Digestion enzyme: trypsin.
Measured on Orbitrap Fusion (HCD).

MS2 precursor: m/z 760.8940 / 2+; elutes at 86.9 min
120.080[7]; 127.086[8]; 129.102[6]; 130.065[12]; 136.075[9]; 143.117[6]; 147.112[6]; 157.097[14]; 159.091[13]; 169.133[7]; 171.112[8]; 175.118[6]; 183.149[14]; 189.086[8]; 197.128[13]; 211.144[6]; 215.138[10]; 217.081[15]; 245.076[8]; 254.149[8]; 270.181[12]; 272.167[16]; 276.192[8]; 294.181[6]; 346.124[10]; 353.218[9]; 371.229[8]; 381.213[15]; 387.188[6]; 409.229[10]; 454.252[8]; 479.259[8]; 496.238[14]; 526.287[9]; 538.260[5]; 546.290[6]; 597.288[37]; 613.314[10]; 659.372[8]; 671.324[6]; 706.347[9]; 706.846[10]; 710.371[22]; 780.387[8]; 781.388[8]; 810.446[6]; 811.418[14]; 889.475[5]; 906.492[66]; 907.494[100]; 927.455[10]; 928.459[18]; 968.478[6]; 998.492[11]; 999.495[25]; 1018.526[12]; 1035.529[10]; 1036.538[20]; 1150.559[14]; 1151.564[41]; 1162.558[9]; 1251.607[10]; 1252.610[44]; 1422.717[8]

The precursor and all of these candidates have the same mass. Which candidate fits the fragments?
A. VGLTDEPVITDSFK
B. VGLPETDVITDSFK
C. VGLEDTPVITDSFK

A fits best. b and y ions with a match: 14 for A, 10 for B and 11 for C.

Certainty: firm
Annotation: 120.080 = imm. F, 129.102 = a2, 147.112 = y1, 157.097 = b2, 270.181 = b3, 294.181 = y2, 346.124 = internal TDE, 353.218 = b4-H2O, 371.229 = b4, 381.213 = y3, 387.188 = internal GLTD, 496.238 = y4, 526.287 = internal PVITD, 597.288 = y5, 613.314 = internal PVITDS, 710.371 = y6, 811.418 = b8, 906.492 = y8, 1035.529 = y9, 1150.559 = y10, 1251.607 = y11